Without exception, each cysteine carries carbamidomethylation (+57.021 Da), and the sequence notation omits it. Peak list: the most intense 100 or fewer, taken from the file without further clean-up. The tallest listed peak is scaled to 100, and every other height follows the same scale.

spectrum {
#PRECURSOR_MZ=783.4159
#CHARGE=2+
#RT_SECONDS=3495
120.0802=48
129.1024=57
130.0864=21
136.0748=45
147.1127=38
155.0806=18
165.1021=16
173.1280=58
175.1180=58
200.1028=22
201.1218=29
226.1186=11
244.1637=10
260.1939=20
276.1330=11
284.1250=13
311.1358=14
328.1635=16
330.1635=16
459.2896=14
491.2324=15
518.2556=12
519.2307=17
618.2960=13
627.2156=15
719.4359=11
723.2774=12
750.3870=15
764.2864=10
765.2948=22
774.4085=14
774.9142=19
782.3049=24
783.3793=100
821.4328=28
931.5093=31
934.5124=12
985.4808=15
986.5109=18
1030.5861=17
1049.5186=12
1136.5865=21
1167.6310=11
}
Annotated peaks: 147.1127: y_1 +K, 260.1939: y_2 +L, 459.2896: y_4 +AQ, 931.5093: y_8, 1030.5861: y_9 +V, 1167.6310: y_10 +H, 200.1028: b_2 +QA, 328.1635: b_3 +Q, 129.1024: y_1-H2O, 130.0864: y_1-NH3, 311.1358: b_3-NH3, 518.2556: b_5-H2O, 519.2307: b_5-NH3, 618.2960: b_6-NH3, 774.4085: prec-H2O^2, 774.9142: prec-NH3^2, 330.1635: int VTE
Ranked matches:
1) QAQAHVTELEAQLK | 0.99
PTMs: none | Molecular formula: C67H112N20O23 | Monoisotopic mass: 1564.8209 Da | Share of listed intensity explained: 35% | Cleavages seen: 8 of 13 | Protein's organism: Rattus norvegicus | Neutral mass: 1564.817 Da | Order taken from the database: Q1-A2, T7-E10, A11-Q12

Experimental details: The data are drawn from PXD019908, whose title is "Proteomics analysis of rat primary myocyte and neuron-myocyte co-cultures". The sample was taken from Rattus norvegicus. The peptides result from digestion with trypsin. Acquisition was done on Q Exactive.